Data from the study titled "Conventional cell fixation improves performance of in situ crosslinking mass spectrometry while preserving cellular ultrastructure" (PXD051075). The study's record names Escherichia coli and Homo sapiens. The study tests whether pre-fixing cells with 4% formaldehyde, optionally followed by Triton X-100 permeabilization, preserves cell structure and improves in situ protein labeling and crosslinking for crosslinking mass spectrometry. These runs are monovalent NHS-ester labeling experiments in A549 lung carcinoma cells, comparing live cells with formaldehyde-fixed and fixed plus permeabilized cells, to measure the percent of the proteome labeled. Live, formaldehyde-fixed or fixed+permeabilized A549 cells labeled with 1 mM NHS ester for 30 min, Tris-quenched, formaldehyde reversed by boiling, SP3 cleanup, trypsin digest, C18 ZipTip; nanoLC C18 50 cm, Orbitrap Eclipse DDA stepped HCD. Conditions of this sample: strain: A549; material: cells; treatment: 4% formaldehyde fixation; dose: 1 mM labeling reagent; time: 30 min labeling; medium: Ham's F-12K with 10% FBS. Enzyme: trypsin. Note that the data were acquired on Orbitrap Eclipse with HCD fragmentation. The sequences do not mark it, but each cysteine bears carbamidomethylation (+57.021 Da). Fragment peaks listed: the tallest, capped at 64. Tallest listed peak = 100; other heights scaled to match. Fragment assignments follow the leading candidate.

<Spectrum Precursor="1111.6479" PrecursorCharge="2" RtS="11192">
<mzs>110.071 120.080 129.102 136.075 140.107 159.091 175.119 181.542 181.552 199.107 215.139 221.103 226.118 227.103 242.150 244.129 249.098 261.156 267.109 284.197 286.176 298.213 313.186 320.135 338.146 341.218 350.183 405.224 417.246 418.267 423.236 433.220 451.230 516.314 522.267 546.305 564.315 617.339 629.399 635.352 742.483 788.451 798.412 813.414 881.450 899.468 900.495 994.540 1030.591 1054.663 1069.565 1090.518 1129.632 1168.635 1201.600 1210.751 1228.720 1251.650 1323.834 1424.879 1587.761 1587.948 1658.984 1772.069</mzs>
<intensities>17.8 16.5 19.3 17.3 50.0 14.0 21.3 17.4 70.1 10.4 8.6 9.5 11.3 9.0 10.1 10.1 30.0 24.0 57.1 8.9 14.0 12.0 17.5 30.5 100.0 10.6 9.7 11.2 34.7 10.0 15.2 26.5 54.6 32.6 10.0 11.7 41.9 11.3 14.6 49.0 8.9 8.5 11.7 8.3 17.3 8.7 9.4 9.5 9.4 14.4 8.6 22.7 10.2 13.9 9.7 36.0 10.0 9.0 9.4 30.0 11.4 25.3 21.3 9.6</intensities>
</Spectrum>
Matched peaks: y2 at 261.156, y4 at 417.246, y5 at 516.314, y6 at 629.399, y7 at 742.483, y9 at 1054.663, y11 at 1210.751, y12 at 1323.834, y13 at 1424.879, y14 at 1587.948, y15 at 1658.984, y16 at 1772.069, b2 at 267.109, b3 at 338.146, b4 at 451.230, b5 at 564.315, b6 at 635.352, b7 at 798.412, b8 at 899.468, b10 at 1069.565, b11 at 1168.635, y1-18 at 129.102, y2-17 at 244.129, b2-18 at 249.098, b3-18 at 320.135, b4-18 at 433.220, b5-18 at 546.305, b6-18 at 617.339, b8-18 at 881.450, b9-18 at 994.540, b14-18(2+) at 788.451, a4 at 423.236, int. TL at 215.139, int. QL at 242.150, int. VK[Propionyl] at 284.197, int. ALL at 298.213, int. K[Propionyl]Q at 313.186, int. GVK[Propionyl] at 341.218, imm. H at 110.071, imm. Y at 136.075
Sequences that fit:
1) EHALLAYTLGVK[Propionyl]QLIVGVNK - 90%
Molecular formula: C103H172N26O28; Error: -1.0 ppm; Cleavages seen: 15 of 19